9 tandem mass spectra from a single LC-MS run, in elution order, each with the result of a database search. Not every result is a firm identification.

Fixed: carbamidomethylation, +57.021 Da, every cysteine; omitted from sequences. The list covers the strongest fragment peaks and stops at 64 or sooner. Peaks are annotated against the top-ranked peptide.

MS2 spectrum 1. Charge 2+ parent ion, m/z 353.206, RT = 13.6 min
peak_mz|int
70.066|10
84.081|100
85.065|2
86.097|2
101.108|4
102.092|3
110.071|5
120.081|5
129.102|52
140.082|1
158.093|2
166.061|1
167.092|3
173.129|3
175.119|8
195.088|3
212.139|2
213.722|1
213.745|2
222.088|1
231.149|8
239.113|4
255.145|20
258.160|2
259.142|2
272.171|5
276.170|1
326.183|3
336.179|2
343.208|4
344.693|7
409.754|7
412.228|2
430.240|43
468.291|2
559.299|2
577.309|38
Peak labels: no ion series assigned
Suggested sequence: unidentified
Measured neutral mass: 704.397 Da

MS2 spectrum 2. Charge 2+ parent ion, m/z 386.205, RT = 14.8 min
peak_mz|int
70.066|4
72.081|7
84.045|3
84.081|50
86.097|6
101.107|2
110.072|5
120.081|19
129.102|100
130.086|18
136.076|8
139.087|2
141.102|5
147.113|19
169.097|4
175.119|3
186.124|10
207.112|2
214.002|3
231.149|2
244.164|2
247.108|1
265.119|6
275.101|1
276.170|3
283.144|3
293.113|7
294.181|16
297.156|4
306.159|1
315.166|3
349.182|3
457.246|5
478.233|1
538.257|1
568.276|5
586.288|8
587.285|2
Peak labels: 147.113 y(1) +K, 294.181 y(2) +F, 457.246 y(3) +Y, 315.166 b(4), 478.233 b(5) +Y, 129.102 y(1)-H2O, 130.086 y(1)-NH3, 276.170 y(2)-H2O, 297.156 b(4)-H2O, 72.081 imm(V), 84.081 imm(K-NH3), 101.107 imm(K), 120.081 imm(F), 136.076 imm(Y)
Suggested sequence: SAGVYFK [0.45]
Measured neutral mass: 770.395 Da

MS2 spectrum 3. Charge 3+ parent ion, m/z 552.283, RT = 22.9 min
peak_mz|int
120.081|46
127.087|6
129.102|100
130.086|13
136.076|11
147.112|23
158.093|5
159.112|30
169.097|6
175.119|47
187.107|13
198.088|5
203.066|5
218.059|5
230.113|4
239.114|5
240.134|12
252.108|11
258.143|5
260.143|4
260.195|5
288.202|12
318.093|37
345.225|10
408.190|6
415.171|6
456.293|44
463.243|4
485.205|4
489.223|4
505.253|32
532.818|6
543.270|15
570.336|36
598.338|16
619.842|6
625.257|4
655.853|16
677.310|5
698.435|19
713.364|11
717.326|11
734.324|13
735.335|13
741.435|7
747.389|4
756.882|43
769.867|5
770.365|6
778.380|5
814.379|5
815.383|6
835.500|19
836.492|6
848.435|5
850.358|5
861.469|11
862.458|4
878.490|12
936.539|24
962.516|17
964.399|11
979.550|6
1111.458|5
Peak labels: no ion series assigned
Suggested sequence: not identified
Measured neutral mass: 1653.827 Da

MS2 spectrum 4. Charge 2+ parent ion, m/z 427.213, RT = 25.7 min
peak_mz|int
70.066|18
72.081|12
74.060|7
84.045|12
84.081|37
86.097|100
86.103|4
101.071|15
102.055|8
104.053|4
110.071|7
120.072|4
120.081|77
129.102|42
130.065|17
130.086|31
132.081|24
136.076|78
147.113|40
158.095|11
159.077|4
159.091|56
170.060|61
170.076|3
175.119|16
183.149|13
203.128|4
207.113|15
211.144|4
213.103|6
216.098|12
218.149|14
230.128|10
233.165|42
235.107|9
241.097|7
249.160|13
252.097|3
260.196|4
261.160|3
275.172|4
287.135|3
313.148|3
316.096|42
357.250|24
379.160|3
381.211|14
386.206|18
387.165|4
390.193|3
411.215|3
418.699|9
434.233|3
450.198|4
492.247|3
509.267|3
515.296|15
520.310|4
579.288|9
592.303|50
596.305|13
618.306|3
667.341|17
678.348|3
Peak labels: 147.113 y(1) +K, 218.149 y(2) +A, 381.211 y(3) +Y, 509.267 y(4) +Q, 596.305 y(5) +S, 667.341 y(6) +A, 129.102 y(1)-H2O, 130.086 y(1)-NH3, 492.247 y(4)-NH3, 230.128 a(2), 418.699 parent-NH3++, 287.135 int(ASQ), 379.160 int(SQY), 450.198 int(ASQY), 84.045 imm(Q-NH3), 84.081 imm(K-NH3), 101.071 imm(Q), 136.076 imm(Y), 159.091 imm(W)
Suggested sequence: WASQYAK [0.98]
Measured neutral mass: 852.411 Da; Residues the ladder does not order: none

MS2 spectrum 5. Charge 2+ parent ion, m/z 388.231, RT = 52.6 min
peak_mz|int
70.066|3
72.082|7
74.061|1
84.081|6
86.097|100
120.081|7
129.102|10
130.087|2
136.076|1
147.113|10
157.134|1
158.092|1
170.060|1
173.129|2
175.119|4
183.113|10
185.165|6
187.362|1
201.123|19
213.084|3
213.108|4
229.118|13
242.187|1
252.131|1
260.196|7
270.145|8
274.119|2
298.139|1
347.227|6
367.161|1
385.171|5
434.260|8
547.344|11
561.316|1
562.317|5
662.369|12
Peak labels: 147.113 y(1) +K, 260.196 y(2) +L, 347.227 y(3) +S, 434.260 y(4) +S, 547.344 y(5) +L, 662.369 y(6) +D, 229.118 b(2) +LD, 129.102 y(1)-H2O, 130.087 y(1)-NH3, 242.187 y(2)-H2O, 201.123 a(2), 84.081 imm(K-NH3), 86.097 imm(L/I)
Suggested sequence: LDLSSLK [0.95]
Measured neutral mass: 774.447 Da; Residues the ladder does not order: none

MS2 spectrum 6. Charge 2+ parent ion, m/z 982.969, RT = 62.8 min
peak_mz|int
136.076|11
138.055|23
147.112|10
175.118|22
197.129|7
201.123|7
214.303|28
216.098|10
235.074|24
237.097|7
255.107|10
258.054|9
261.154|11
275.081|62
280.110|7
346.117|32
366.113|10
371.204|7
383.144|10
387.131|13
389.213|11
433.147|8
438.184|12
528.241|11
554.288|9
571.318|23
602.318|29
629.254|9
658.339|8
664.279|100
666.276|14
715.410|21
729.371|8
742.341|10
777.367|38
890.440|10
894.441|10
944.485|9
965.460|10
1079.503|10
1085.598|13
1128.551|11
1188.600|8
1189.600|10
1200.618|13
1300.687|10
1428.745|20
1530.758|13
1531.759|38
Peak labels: no ion series assigned
Suggested sequence: unassigned
Measured neutral mass: 1963.923 Da

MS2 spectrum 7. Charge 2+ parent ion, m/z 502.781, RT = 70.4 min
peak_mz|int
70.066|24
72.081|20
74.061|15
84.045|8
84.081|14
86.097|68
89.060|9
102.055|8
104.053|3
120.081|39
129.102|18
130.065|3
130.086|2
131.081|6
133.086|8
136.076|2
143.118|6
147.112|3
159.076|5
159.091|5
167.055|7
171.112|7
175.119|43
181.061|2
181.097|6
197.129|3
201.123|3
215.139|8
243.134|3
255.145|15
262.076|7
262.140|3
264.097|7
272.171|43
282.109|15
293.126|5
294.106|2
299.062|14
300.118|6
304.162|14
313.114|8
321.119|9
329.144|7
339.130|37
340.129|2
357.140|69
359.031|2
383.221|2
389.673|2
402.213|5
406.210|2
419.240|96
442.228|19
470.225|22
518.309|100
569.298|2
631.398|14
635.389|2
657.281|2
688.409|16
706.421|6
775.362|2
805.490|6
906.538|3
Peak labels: no ion series assigned
Suggested sequence: unassigned
Measured neutral mass: 1003.547 Da

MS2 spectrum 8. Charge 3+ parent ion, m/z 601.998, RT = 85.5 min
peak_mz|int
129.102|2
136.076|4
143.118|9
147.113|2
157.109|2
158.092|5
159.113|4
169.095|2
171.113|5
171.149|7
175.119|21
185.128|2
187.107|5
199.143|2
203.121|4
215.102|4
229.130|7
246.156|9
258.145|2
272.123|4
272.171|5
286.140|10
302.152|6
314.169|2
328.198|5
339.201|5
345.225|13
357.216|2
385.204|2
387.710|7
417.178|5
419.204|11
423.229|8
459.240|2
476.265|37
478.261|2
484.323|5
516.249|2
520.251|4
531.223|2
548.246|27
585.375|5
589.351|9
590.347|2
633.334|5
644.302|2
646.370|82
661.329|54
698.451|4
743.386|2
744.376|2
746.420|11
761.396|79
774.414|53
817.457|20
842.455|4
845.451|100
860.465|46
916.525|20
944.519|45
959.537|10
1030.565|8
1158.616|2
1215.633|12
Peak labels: no ion series assigned
Suggested sequence: no reliable match
Measured neutral mass: 1802.972 Da

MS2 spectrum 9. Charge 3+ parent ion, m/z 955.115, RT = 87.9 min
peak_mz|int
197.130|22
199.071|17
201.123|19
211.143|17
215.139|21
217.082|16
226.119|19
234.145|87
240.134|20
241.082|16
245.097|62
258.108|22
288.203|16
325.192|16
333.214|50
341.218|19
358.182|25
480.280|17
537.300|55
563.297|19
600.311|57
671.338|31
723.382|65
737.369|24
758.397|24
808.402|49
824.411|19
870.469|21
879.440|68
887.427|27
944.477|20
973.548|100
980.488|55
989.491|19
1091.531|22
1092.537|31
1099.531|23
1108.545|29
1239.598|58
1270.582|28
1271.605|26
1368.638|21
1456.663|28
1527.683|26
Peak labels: no ion series assigned
Suggested sequence: not identified
Measured neutral mass: 2862.323 Da

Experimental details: The specimen is from Dreissena polymorpha. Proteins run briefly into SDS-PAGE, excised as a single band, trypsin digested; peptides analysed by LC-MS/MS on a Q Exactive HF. Proteins were cut into peptides with trypsin.